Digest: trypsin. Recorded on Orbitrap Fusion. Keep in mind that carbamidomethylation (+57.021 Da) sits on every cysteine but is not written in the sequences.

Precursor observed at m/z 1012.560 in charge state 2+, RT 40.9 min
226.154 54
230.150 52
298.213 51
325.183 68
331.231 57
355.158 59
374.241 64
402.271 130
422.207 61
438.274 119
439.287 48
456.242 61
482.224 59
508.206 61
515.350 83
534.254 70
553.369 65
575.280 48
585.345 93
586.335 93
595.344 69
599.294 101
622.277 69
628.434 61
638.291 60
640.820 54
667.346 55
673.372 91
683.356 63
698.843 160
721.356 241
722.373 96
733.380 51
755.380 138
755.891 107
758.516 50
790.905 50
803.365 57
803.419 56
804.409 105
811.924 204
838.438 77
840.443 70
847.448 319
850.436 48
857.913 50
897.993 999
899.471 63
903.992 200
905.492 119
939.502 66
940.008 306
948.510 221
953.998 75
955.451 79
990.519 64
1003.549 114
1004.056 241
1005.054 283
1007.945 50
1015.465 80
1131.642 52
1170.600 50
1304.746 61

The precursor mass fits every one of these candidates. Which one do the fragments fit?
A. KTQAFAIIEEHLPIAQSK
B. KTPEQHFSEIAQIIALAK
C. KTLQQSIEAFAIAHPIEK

Candidate B: KTPEQHFSEIAQIIALAK. Matches among the b and y ions: 4 for A, 17 for B and 4 for C.

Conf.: confident
Peak labels:
  230.150 b2
  298.213 int. IIA
  331.231 y3
  355.158 int. PEQ
  402.271 y4
  456.242 b4
  515.350 y5
  599.294 b10 2+
  628.434 y6
  698.843 b12 2+
  721.356 b6
  755.380 b13 2+
  803.419 b14-NH3 2+
  811.924 b14 2+
  838.438 b15-H2O 2+
  840.443 y15-H2O 2+
  847.448 b15 2+
  897.993 y16 2+
  903.992 b16 2+
  939.502 b17 2+
  940.008 y17-NH3 2+
  948.510 y17 2+
  955.451 b8
  1003.549 precursor-H2O 2+
  1004.056 precursor-NH3 2+